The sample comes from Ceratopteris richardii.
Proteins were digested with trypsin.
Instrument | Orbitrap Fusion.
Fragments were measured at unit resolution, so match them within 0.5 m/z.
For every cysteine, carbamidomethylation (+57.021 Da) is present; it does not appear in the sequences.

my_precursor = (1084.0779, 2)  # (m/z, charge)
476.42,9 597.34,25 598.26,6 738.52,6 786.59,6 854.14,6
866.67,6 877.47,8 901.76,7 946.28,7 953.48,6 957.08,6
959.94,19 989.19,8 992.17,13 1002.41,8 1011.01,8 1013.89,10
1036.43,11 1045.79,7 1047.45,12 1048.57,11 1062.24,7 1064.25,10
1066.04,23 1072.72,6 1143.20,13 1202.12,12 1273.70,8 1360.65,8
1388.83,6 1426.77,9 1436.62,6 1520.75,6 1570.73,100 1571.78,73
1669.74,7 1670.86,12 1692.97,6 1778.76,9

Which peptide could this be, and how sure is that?
VVDALVPLSEMFQYVSTLR
How sure: 0.99
Other possibilities: none close

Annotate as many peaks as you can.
{"y4": 476.42, "y6": 738.52, "y11": 1360.65, "y13": 1570.73, "y14": 1669.74, "b6": 597.34, "b16": 1778.76, "b6 M+1": 598.26, "y13 M+1": 1571.78}